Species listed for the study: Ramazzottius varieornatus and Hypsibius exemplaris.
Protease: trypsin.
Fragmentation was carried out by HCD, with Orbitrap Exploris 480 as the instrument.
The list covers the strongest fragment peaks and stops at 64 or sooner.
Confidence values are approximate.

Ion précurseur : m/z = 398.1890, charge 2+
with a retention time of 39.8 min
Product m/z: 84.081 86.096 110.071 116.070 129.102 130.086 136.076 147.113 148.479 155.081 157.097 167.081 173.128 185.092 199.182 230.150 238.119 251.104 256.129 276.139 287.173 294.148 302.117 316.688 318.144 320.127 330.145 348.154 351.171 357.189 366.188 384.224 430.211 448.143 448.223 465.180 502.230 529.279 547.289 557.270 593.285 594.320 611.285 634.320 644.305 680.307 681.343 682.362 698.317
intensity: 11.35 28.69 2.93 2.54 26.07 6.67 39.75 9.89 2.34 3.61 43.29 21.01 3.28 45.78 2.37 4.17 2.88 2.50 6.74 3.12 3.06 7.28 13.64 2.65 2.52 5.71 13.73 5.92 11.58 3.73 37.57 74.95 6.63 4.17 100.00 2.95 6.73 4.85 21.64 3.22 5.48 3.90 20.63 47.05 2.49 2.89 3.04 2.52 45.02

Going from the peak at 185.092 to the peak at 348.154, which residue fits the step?
Here the gap is 163.062, a match for tyrosine (Y) with its residue mass of 163.063.

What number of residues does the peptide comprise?
Length: 7 residues.

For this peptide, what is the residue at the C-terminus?
K (lysine).

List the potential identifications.
PSYPGM(+15.99)K, 99%

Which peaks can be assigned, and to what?
84.08 -> immonium K-NH3 | 129.10 -> y(1)-H2O | 130.09 -> y(1)-NH3 | 136.08 -> immonium Y | 147.11 -> y(1) | 155.08 -> int. PG | 157.10 -> a(2) | 167.08 -> b(2)-H2O | 185.09 -> b(2) | 230.15 -> y(2)-CH4SO | 251.10 -> int. SY | 276.14 -> y(2)-H2O | 287.17 -> y(3)-CH4SO | 294.15 -> y(2) | 302.12 -> int. PGM(+15.99) | 318.14 -> int. YPG | 330.15 -> b(3)-H2O | 348.15 -> b(3) | 351.17 -> y(3) | 366.19 -> precursor-CH4SO 2+ | 384.22 -> y(4)-CH4SO | 430.21 -> y(4)-H2O | 448.22 -> y(4) | 465.18 -> int. YPGM(+15.99) | 502.23 -> b(5) | 547.29 -> y(5)-CH4SO | 611.29 -> y(5) | 634.32 -> y(6)-CH4SO | 680.31 -> y(6)-H2O | 698.32 -> y(6)

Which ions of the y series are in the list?
y1, y2, y3, y4, y5 and y6.

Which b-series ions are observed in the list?
b2, b3 and b5.